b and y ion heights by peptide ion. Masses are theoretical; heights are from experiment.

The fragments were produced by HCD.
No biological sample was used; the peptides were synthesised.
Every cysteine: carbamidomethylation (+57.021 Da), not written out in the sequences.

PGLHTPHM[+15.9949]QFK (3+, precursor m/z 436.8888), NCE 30
[147.113, 71%] <y1>
[155.081, 59%] <b2>
[203.116, 14%] <b4++>
[370.696, 19%] <b7++>
[402.197, 52%] <y6++>
[405.224, 33%] <b4>
[444.213, 16%] <b8++>
[506.272, 29%] <b5>
[508.243, 21%] <b9++>
[521.250, 36%] <y8++>
[606.303, 100%] <y10++>
[803.387, 29%] <y6>

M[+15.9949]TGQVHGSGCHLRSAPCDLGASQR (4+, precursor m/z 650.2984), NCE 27
[249.090, 9%] <b2>
[303.178, 2%] <y2>
[316.180, 8%] <y6++>
[390.210, 12%] <y3>
[461.247, 12%] <y4>
[502.235, 8%] <y9++>
[518.268, 100%] <y5>
[523.263, 3%] <y14+++>
[532.577, 4%] <b15+++>
[533.239, 5%] <b5>
[618.271, 7%] <b17+++>
[631.352, 16%] <y6>
[641.277, 7%] <b12++>
[643.632, 6%] <y18+++>
[656.614, 51%] <b18+++>
[659.320, 2%] <y12++>
[689.318, 16%] <y19+++>
[694.309, 13%] <b19+++>
[713.316, 4%] <b20+++>
[715.862, 4%] <y13++>
[722.341, 10%] <y20+++>
[746.379, 11%] <y7>
[765.027, 4%] <y21+++>
[784.034, 43%] <y22+++>
[798.362, 7%] <b15++>
[817.717, 13%] <y23+++>
[892.918, 2%] <y16++>
[926.904, 3%] <b17++>
[964.944, 4%] <y18++>
[984.417, 29%] <b18++>
[1040.959, 3%] <b19++>

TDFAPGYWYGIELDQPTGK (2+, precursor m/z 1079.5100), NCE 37
[147.113, 5%] <y1>
[204.134, 24%] <y2>
[217.082, 65%] <b2>
[305.182, 17%] <y3>
[364.150, 46%] <b3>
[402.235, 100%] <y4>
[435.187, 6%] <b4>
[530.293, 13%] <y5>
[589.262, 2%] <b6>
[645.320, 20%] <y6>
[758.404, 15%] <y7>
[887.447, 20%] <y8>
[938.404, 2%] <b8>
[1000.531, 4%] <y9>
[1057.552, 27%] <y10>
[1220.616, 19%] <y11>
[1406.695, 6%] <y12>
[1569.758, 1%] <y13>
[1723.833, 4%] <y15>

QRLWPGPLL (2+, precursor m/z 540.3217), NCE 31
[132.102, 5%] <y1>
[245.186, 3%] <y2>
[285.167, 5%] <b2>
[292.669, 2%] <b4++>
[341.195, 2%] <b5++>
[342.239, 12%] <y3>
[369.706, 13%] <b6++>
[398.251, 6%] <b3>
[399.260, 4%] <y4>
[418.232, 10%] <b7++>
[474.774, 2%] <b8++>
[496.313, 20%] <y5>
[584.330, 39%] <b4>
[681.383, 2%] <b5>
[682.392, 2%] <y6>
[738.405, 100%] <b6>
[948.541, 12%] <b8>

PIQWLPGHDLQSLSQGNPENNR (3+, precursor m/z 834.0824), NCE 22
[175.119, 5%] <y1>
[211.144, 23%] <b2>
[289.162, 7%] <y2>
[315.154, 9%] <y5++>
[339.203, 48%] <b3>
[372.175, 2%] <y6++>
[403.205, 9%] <y3>
[464.715, 8%] <y8++>
[508.231, 17%] <y9++>
[522.767, 7%] <b9++>
[525.282, 25%] <b4>
[532.247, 4%] <y4>
[564.773, 5%] <y10++>
[579.309, 8%] <b10++>
[608.289, 7%] <y11++>
[629.300, 100%] <y5>
[638.366, 49%] <b5>
[643.338, 27%] <b11++>
[672.319, 6%] <y12++>
[686.854, 32%] <b12++>
[728.861, 3%] <y13++>
[786.912, 30%] <b14++>
[800.365, 78%] <y7>
[850.941, 26%] <b15++>
[854.904, 4%] <y15++>
[879.452, 20%] <b16++>
[883.414, 4%] <y16++>
[928.423, 30%] <y8>
[931.941, 99%] <y17++>
[936.474, 50%] <b17++>
[988.483, 23%] <y18++>
[1015.455, 65%] <y9>
[1044.526, 2%] <b9>
[1049.521, 4%] <b19++>
[1081.522, 35%] <y19++>
[1106.543, 4%] <b20++>
[1128.539, 9%] <y10>
[1145.552, 26%] <y20++>
[1157.610, 6%] <b10>
[1202.094, 2%] <y21++>
[1215.571, 13%] <y11>
[1285.669, 6%] <b11>
[1343.630, 4%] <y12>
[1372.701, 2%] <b12>
[1485.785, 5%] <b13>
[1572.817, 2%] <b14>

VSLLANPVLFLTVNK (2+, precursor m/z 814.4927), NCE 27
[147.113, 2%] <y1>
[187.108, 5%] <b2>
[261.156, 9%] <y2>
[300.192, 22%] <b3>
[360.224, 6%] <y3>
[413.276, 11%] <b4>
[461.272, 14%] <y4>
[484.313, 9%] <b5>
[515.818, 4%] <y9++>
[572.840, 3%] <y10++>
[574.356, 9%] <y5>
[598.356, 10%] <b6>
[664.900, 2%] <y12++>
[695.409, 1%] <b7>
[721.424, 16%] <y6>
[794.477, 1%] <b8>
[834.508, 10%] <y7>
[907.561, 2%] <b9>
[933.577, 4%] <y8>
[1030.630, 100%] <y9>
[1054.630, 1%] <b10>
[1144.672, 54%] <y10>
[1167.714, 1%] <b11>
[1215.710, 51%] <y11>
[1328.794, 14%] <y12>
[1441.878, 2%] <y13>
[1528.910, 1%] <y14>

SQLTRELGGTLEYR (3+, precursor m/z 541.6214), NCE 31
[175.119, 3%] <y1>
[216.098, 25%] <b2>
[290.658, 1%] <y4++>
[329.182, 2%] <b3>
[338.182, 12%] <y2>
[341.182, 1%] <y5++>
[358.190, 3%] <b6++>
[467.225, 10%] <y3>
[522.278, 1%] <b10++>
[580.309, 8%] <y4>
[586.331, 1%] <b5>
[597.317, 4%] <y10++>
[647.841, 32%] <y11++>
[681.357, 4%] <y5>
[704.383, 100%] <y12++>
[715.373, 6%] <b6>
[738.378, 6%] <y6>
[768.412, 2%] <y13++>
[795.400, 18%] <y7>
[828.457, 3%] <b7>
[885.479, 2%] <b8>
[908.484, 1%] <y8>
[942.500, 1%] <b9>
[1037.526, 1%] <y9>
[1043.548, 1%] <b10>